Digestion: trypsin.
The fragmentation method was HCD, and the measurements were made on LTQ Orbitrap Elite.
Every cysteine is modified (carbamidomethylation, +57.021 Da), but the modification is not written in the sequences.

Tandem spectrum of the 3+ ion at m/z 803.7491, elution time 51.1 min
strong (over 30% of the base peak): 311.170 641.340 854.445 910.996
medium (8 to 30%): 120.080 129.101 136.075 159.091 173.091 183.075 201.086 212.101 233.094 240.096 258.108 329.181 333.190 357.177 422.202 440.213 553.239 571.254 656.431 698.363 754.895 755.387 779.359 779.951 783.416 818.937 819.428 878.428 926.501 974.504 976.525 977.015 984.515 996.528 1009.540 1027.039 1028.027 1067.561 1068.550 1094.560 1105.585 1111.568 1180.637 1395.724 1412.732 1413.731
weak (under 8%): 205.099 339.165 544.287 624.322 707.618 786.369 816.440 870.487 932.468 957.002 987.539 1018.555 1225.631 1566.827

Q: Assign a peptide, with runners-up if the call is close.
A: EAGVTMLAAGIGNIHGLYPPNWK - secure, 99%

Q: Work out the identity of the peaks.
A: 333.19 y(2); 544.29 y(4); 641.34 y(5); 974.50 y(8); 1111.57 y(9); 1395.72 y(12); 698.36 y(12)++; 754.90 y(13)++; 783.42 y(14)++; 818.94 y(15)++; 854.45 y(16)++; 911.00 y(17)++; 976.53 y(18)++; 1027.04 y(19)++; 201.09 b(2); 258.11 b(3); 357.18 b(4); 129.10 y(1)-H2O; 624.32 y(5)-NH3; 1067.56 y(20)-H2O++; 183.08 b(2)-H2O; 240.10 b(3)-H2O; 339.17 b(4)-H2O; 440.21 b(5)-H2O; 571.25 b(6)-H2O; 755.39 b(8)-H2O; 996.53 b(11)-H2O; 173.09 a(2); 329.18 a(4); 205.10 internal TM-CO; 212.10 internal PN; 233.09 internal TM; 136.08 immonium Y; 159.09 immonium W

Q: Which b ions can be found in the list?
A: b2, b3 and b4.

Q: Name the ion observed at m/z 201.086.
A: The ion at m/z 201.086 is b(2), corresponding to the first 2 residues (EA), charge 1+.

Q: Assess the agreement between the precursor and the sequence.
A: The m/z should be 803.7510 in theory, so the error is -2.3 ppm.